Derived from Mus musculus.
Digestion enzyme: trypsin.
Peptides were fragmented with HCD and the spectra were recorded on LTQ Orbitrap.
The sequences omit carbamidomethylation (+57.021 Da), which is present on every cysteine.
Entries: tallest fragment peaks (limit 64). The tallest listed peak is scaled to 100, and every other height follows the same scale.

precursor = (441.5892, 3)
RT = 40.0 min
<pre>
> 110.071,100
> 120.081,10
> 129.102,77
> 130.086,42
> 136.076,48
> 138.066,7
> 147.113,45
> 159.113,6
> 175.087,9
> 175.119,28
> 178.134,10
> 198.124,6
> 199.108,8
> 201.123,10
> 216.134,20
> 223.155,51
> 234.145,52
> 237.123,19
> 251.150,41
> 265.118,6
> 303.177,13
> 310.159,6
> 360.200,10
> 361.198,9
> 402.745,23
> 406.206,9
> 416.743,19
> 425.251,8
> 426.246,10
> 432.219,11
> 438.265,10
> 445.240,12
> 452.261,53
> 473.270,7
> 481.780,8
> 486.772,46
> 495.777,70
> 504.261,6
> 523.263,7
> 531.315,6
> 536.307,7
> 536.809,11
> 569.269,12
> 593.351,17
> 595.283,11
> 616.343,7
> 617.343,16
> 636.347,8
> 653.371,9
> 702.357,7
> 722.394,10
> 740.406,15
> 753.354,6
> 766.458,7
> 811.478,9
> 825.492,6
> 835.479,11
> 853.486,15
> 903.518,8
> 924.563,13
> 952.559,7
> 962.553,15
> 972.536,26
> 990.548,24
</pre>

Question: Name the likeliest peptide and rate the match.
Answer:
- HLQRPSLASVSK: firm, 99%

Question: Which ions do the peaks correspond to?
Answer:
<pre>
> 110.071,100 Imm-H
> 120.081,10 ?
> 129.102,77 y1-H2O
> 130.086,42 y1-NH3
> 136.076,48 ?
> 138.066,7 ?
> 147.113,45 y1
> 159.113,6 ?
> 175.087,9 ?
> 175.119,28 ?
> 178.134,10 ?
> 198.124,6 ?
> 199.108,8 ?
> 201.123,10 int. SL
> 216.134,20 y2-H2O
> 223.155,51 a2
> 234.145,52 y2
> 237.123,19 ?
> 251.150,41 b2
> 265.118,6 ?
> 303.177,13 ?
> 310.159,6 ?
> 360.200,10 b6++
> 361.198,9 b3-H2O
> 402.745,23 ?
> 406.206,9 ?
> 416.743,19 b7++
> 425.251,8 ?
> 426.246,10 ?
> 432.219,11 ?
> 438.265,10 ?
> 445.240,12 ?
> 452.261,53 b8++
> 473.270,7 y5-H2O
> 481.780,8 ?
> 486.772,46 b9-H2O++
> 495.777,70 b9++
> 504.261,6 ?
> 523.263,7 ?
> 531.315,6 ?
> 536.307,7 b10-H2O++
> 536.809,11 y10++
> 569.269,12 ?
> 593.351,17 y11++
> 595.283,11 ?
> 616.343,7 ?
> 617.343,16 ?
> 636.347,8 ?
> 653.371,9 ?
> 702.357,7 ?
> 722.394,10 ?
> 740.406,15 ?
> 753.354,6 ?
> 766.458,7 ?
> 811.478,9 ?
> 825.492,6 ?
> 835.479,11 ?
> 853.486,15 ?
> 903.518,8 b8
> 924.563,13 ?
> 952.559,7 ?
> 962.553,15 a9
> 972.536,26 b9-H2O
> 990.548,24 b9
</pre>

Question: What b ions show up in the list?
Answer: b2, b6, b7, b8 and b9.